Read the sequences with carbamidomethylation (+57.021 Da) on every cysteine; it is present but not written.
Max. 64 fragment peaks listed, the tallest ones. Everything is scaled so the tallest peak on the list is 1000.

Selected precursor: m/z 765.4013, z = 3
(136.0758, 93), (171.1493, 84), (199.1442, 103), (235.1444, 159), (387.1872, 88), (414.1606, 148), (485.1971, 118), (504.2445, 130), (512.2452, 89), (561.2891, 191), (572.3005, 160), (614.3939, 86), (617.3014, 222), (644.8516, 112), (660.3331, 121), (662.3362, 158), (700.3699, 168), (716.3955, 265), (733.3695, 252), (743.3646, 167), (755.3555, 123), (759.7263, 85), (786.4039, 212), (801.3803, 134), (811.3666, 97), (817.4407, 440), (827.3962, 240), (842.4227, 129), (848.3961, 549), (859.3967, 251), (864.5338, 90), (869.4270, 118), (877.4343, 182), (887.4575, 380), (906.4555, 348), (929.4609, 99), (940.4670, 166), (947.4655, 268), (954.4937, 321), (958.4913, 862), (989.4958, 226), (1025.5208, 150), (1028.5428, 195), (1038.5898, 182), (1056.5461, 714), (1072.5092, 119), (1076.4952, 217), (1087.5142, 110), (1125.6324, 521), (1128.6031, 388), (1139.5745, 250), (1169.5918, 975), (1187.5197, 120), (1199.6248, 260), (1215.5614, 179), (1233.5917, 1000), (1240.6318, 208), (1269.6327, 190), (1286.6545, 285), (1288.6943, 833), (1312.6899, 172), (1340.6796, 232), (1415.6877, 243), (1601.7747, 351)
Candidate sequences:
1. TAEPRPYAAVVNAHTGEILER, 0.90
Molecular formula: C100H160N30O32
Mass error: +0.3 ppm
Backbone bonds with an ion: 6 of 20
Annotated peaks: b10 (1056.5461), y7 (817.4407), y8 (954.4937), y6 (716.3955), y10 (1139.5745), b13 (1340.6796), a10 (1028.5428), y10-H2O++ (561.2891), b12 (1269.6327), a13 (1312.6899), b9-NH3 (940.4670), b13-NH3++ (662.3362), y9 (1025.5208), b8-NH3 (869.4270), imm(Y) (136.0758), prec-NH3+++ (759.7263)
Probable co-eluting peptide: VYTDPLGEESAAVATANNDKPK, charge 3, m/z 764.04; its peaks: y7 (786.4039), y8 (887.4575), y9 (958.4913), y12 (1199.6248), y13 (1286.6545), y16 (1601.7747)

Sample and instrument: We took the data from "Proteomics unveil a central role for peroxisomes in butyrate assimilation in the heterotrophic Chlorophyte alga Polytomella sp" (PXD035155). The biological source of the sample is Polytomella sp. SAG 198.80. For digestion, trypsin was used. The instrument in this experiment was Q Exactive HF.